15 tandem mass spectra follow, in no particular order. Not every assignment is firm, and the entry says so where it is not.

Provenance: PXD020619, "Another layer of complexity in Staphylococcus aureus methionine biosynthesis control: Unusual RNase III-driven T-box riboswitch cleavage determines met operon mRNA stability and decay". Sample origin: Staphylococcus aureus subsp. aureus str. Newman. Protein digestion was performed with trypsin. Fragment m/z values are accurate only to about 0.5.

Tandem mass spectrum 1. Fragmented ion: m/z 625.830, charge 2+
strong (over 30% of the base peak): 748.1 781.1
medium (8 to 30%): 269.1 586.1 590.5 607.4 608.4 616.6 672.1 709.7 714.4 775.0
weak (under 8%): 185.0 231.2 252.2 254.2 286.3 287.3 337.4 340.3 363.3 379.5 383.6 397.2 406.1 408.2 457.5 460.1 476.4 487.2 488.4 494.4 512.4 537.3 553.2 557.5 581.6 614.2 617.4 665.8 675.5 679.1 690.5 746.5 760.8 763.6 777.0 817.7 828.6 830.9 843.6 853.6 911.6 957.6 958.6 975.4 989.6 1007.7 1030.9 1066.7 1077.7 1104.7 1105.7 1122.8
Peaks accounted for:
408.2,y3
537.3,y4
590.5,y9^2+
616.6,p-18^2+
714.4,b6
746.5,y6-17
763.6,y6
843.6,b7
957.6,b8
958.6,b8 iso1
1066.7,y8
1104.7,b9
1105.7,b9 iso1
Proposed peptide: ALFRPEENFK (0.99)
Backbone bonds with an ion: 7 of 9 | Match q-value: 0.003 | Protein's organism: Staphylococcus aureus | Residues whose order the peaks leave open: F3-R4, P5-E6

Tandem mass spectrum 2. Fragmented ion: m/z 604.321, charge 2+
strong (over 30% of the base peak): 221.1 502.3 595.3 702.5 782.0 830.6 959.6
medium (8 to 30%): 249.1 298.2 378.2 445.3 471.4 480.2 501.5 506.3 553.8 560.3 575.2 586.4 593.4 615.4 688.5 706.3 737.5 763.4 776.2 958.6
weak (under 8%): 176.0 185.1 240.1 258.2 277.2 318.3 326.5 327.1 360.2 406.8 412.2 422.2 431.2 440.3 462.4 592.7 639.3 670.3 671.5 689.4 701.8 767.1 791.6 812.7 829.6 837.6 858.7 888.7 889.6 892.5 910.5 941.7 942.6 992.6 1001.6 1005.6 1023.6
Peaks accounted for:
185.1,y1
221.1,a2
249.1,b2
298.2,y2
360.2,b3-18
378.2,b3
445.3,y3
471.4,y8-18^2+
480.2,y8^2+
502.3,y4
506.3,b4
553.8,y9^2+
575.2,b5-18
593.4,b5
595.3,p-18^2+
615.4,y5
702.5,y6
706.3,b6
763.4,b7
830.6,y7
892.5,b8-18
910.5,b8
959.6,y8
1005.6,b9-18
1023.6,b9
Proposed peptide: TFEQSIGFLR[+10.0083] (0.99)
Backbone bonds with an ion: 9 of 9 | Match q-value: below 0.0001 | Protein's organism: Staphylococcus aureus | Residues whose order the peaks leave open: none

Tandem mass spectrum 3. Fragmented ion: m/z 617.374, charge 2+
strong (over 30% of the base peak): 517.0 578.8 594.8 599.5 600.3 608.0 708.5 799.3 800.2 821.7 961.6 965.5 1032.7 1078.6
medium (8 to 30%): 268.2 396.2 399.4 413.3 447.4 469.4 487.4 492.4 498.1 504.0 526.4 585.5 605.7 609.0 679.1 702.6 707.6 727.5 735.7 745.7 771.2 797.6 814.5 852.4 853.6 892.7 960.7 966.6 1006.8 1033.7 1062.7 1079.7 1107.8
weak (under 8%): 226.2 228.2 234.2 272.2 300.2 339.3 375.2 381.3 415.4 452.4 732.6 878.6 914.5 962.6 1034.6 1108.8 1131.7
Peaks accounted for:
226.2,y2
228.2,b2
339.3,y3
396.2,b4-17
413.3,b4
452.4,y4
504.0,y10^2+
526.4,b5
608.0,p-18^2+
708.5,y7
821.7,y8
878.6,b9-17
892.7,y9
1006.8,y10
1062.7,b11-17
Proposed peptide: INNALGQALLAK[+8.0142] (0.50) / INNAIGQALLAK[+8.0142] (0.50)
The I/L forms fit the peaks equally well.

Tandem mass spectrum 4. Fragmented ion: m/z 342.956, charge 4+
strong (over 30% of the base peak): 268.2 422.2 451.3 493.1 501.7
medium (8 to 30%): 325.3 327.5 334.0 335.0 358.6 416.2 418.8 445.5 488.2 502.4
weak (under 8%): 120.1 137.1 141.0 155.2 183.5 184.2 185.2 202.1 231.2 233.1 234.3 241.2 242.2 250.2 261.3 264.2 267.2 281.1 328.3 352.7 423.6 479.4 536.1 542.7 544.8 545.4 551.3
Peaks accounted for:
137.1,y1-18
155.2,y1
250.2,y2-18
264.2,b2-17
268.2,y2
281.1,b2
488.2,y8^2+
501.7,b8^2+
544.8,y9^2+
551.3,b9^2+
Proposed peptide: NR[+10.0083]IEK[+8.0142]VEDVLK[+8.0142] (0.99)
Backbone bonds with an ion: 5 of 10 | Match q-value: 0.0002 | Protein's organism: Staphylococcus aureus | Residues whose order the peaks leave open: N1-R2, E4-D8

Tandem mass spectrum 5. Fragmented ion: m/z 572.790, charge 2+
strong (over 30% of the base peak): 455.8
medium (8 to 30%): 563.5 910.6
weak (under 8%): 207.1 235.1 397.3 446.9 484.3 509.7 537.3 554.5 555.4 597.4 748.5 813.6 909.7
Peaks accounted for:
207.1,a2
235.1,b2
397.3,y4
446.9,y9-18^2+
455.8,y9^2+
563.5,p-18^2+
748.5,b7
910.6,y9
Proposed peptide: AYPSELSGGQK[+8.0142] (0.99)
Backbone bonds with an ion: 2 of 10 | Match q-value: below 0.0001 | Protein's organism: Staphylococcus aureus | Residues whose order the peaks leave open: A1-Y2, P3-S7, G8-K11

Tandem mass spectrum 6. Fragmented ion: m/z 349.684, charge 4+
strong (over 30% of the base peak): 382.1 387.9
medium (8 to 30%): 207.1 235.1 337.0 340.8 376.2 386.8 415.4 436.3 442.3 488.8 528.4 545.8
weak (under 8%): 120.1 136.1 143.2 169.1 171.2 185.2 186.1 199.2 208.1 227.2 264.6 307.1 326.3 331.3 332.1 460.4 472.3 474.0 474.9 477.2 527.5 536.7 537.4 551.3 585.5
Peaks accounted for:
120.1,imm(F)
136.1,imm(Y)
185.2,y1
207.1,a2
235.1,b2
382.1,y10-18^3+
386.8,y6^2+
387.9,y10^3+
442.3,y11^3+
477.2,b5
488.8,y8^2+
545.8,y9^2+
Proposed peptide: AYANGFVHLHTR[+10.0083] (0.99)
Backbone bonds with an ion: 7 of 11 | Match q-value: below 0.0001 | Residues whose order the peaks leave open: V7-T11

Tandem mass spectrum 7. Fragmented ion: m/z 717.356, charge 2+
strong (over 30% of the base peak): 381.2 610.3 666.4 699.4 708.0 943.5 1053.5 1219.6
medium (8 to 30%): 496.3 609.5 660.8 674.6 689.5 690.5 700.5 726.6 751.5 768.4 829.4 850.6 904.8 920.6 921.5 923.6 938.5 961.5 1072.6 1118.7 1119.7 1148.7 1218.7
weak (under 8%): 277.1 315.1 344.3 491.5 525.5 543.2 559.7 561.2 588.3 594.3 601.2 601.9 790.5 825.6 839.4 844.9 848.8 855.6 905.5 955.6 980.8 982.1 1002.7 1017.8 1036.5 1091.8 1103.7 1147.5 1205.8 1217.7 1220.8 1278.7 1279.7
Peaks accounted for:
344.3,b3-18
381.2,y3
496.3,y4
588.3,b5-17
609.5,y5
610.3,y10^2+
660.8,y11^2+
666.4,y6
708.0,p-18^2+
768.4,b6
825.6,b7
829.4,y7
920.6,b8-18
921.5,b8-17
938.5,b8
943.5,y8
1036.5,b9-17
1053.5,b9
1072.6,y9
1219.6,y10
1220.8,y10 iso1
1279.7,b11
Proposed peptide: LTFENYGLDPEK[+8.0142] (0.99)
Backbone bonds with an ion: 10 of 11 | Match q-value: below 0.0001 | Protein's organism: Staphylococcus aureus | Residues whose order the peaks leave open: P10-E11

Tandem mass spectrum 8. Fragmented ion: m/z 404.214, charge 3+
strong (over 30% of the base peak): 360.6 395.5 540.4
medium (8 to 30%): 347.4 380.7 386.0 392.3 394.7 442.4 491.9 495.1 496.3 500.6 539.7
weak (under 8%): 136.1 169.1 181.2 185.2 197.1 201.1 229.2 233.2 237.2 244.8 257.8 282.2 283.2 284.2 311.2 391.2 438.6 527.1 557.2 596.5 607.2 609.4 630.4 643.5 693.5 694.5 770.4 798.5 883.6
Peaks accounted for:
136.1,imm(Y)
201.1,a2
257.8,y6^3+
282.2,y2
360.6,y9^3+
386.0,y6^2+
442.4,y7^2+
491.9,y8^2+
540.4,y9^2+
607.2,y5
770.4,y6
883.6,y7
Proposed peptide: MPVIYSTHPR[+10.0083] (0.99)
Backbone bonds with an ion: 6 of 9 | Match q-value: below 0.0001 | Protein's organism: Staphylococcus aureus | Residues whose order the peaks leave open: S6-H8, P9-R10

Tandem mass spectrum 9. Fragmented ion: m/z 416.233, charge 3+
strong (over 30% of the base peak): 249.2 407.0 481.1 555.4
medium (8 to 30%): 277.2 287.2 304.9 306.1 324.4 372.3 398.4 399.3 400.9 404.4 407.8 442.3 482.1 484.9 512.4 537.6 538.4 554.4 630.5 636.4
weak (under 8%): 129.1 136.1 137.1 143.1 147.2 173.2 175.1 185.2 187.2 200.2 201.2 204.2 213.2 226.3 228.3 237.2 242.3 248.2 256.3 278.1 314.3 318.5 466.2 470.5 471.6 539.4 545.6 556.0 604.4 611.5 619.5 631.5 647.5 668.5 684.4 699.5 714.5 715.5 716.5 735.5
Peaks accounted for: nothing assigned
Proposed peptide: none found

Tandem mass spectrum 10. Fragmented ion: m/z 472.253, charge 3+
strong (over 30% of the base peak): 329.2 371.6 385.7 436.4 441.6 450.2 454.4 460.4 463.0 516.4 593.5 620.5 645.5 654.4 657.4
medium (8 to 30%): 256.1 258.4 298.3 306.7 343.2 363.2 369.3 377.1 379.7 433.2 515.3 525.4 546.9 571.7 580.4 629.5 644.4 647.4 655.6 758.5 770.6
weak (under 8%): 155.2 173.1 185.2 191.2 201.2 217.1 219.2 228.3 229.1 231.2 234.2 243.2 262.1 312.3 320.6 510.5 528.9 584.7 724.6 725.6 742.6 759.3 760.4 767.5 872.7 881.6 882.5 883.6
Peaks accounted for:
155.2,y1
185.2,y3^2+
256.1,y2
329.2,b5^2+
369.3,y3
379.7,y6^2+
385.7,b6^2+
450.2,b7^2+
510.5,y8^2+
516.4,y4
525.4,b4-18
580.4,b9^2+
645.5,y5
657.4,b5
758.5,y6
770.6,b6
Proposed peptide: DR[+10.0083]NFNIEFITK[+8.0142] (0.99)
Backbone bonds with an ion: 7 of 10 | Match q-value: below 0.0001 | Protein's organism: Staphylococcus aureus | Residues whose order the peaks leave open: D1-N3, F4-N5

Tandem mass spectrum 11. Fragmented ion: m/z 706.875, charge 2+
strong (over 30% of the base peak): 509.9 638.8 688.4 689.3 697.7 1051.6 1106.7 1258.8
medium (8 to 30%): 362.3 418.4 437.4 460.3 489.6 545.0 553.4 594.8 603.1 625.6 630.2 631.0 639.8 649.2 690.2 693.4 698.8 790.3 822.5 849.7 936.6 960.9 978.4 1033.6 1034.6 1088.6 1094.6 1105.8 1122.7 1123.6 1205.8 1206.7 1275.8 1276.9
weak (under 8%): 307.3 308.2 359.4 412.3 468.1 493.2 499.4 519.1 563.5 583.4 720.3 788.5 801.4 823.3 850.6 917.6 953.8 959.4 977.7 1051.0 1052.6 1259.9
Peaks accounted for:
307.3,b3
362.3,y3
418.4,b4-18
489.6,y8^2+
630.2,b11^2+ or y11-18^2+
638.8,y11^2+
693.4,b6
697.7,p-18^2+
822.5,b7
823.3,b7 iso1
849.7,y7
850.6,y7 iso1
936.6,b8
977.7,y8
1033.6,b9-18
1051.6,b9
1052.6,b9 iso1
1088.6,y9-18
1105.8,b10-17
1106.7,y9
1122.7,b10
1123.6,b10 iso1
1205.8,y10
1206.7,y10 iso1
1258.8,b11
1259.9,b11 iso1
1276.9,y11
Proposed peptide: K[+8.0142]AVEQEENDAK[+8.0142]K[+8.0142] (0.99)
Backbone bonds with an ion: 11 of 11 | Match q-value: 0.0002 | Protein's organism: Staphylococcus aureus | Residues whose order the peaks leave open: none

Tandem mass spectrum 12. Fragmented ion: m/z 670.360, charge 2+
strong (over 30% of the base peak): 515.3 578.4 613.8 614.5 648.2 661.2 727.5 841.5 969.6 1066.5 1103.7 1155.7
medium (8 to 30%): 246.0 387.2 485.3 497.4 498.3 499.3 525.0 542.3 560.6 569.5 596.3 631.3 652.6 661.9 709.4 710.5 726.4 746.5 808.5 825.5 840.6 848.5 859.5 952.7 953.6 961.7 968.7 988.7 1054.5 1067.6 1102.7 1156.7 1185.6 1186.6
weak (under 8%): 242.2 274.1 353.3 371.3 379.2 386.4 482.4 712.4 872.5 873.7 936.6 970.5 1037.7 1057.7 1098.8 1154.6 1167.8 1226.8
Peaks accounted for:
242.2,b3
353.3,b4-18
371.3,b4
387.2,y3
482.4,b5-17
485.3,y8^2+
497.4,y4-18
499.3,b5
515.3,y4
569.5,y10-18^2+
578.4,y10^2+
613.8,y11^2+
614.5,y5
661.2,p-18^2+
709.4,b7-17
726.4,b7
727.5,y6
808.5,b8-17
825.5,b8
841.5,y7
936.6,b9-17
953.6,b9
969.6,y8
970.5,y8 iso1
1037.7,b10-17
1054.5,b10
1098.8,y9
1155.7,y10
1156.7,y10 iso1
1167.8,b11-18
1185.6,b11
1226.8,y11
Proposed peptide: IAGEQNIVQTMK[+8.0142] (0.99)
Backbone bonds with an ion: 11 of 11 | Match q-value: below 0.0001 | Protein's organism: Staphylococcus aureus | Residues whose order the peaks leave open: none

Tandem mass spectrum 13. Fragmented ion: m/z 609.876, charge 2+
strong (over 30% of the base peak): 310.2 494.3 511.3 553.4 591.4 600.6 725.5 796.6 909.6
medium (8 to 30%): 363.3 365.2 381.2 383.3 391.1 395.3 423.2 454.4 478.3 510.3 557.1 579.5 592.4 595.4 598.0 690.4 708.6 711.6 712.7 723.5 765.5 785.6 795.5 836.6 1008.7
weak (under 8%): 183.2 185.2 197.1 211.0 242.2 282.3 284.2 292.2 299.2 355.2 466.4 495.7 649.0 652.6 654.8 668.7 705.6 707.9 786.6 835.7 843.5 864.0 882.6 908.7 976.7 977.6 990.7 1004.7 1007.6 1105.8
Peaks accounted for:
183.2,a2
185.2,y1
282.3,a3
292.2,b3-18
310.2,b3
363.3,y7^2+
383.3,y3
395.3,a4
423.2,b4
454.4,y4
466.4,a5
494.3,b5
511.3,y5
553.4,y11^2+
579.5,a6
595.4,y6-17
600.6,p-18^2+
690.4,b7-18
708.6,b7
725.5,y7
765.5,b8
796.6,y8
836.6,b9
909.6,y9
990.7,y10-18
1008.7,y10
1105.8,y11
Proposed peptide: IPVIAITGAPTR[+10.0083] (0.99)
Backbone bonds with an ion: 9 of 11 | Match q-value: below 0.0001 | Protein's organism: Staphylococcus aureus | Residues whose order the peaks leave open: I6-T7, P10-T11

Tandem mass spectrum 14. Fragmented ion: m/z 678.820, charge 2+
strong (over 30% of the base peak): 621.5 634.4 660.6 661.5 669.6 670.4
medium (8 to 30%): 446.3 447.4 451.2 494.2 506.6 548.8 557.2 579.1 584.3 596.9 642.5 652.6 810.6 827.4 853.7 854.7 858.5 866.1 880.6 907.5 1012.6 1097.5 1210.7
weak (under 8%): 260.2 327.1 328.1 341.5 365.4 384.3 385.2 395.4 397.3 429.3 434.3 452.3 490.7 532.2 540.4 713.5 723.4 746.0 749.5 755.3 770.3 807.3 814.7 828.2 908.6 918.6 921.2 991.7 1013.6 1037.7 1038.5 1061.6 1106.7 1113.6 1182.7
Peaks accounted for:
260.2,y2
327.1,b4-18
384.3,b5-18
397.3,y3
494.2,y4-17
557.2,y10^2+
621.5,y12^2+
642.5,y5
669.6,p-18^2+
713.5,y6
827.4,y7
1012.6,y9
1013.6,y9 iso1
1097.5,b11
1113.6,y10
1210.7,b12
Proposed peptide: DGATGQNAMNHIK (0.99)
Backbone bonds with an ion: 9 of 12 | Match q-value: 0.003 | Residues whose order the peaks leave open: G2-A3, G5-Q6, M9-N10

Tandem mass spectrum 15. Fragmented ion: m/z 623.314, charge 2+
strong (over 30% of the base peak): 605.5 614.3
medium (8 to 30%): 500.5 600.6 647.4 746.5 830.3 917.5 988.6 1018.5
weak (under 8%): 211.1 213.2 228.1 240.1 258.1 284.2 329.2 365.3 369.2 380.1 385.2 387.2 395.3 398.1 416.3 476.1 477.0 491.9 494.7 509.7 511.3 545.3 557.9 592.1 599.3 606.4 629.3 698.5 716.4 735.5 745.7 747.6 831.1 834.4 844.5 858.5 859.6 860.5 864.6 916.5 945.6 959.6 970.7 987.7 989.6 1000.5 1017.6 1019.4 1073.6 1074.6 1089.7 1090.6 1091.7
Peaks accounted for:
228.1,b2
329.2,b3
385.2,y3
509.7,y9^2+
557.9,y10-18^2+
599.3,b6-18
614.3,p-18^2+
629.3,y5
716.4,y6
830.3,y7
917.5,y8
1000.5,y9-18
1018.5,y9
1019.4,y9 iso1
Proposed peptide: LNTSNSPFTEK[+8.0142] (0.99)
Backbone bonds with an ion: 6 of 10 | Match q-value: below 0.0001 | Protein's organism: Staphylococcus aureus | Residues whose order the peaks leave open: L1-N2, P7-F8, T9-K11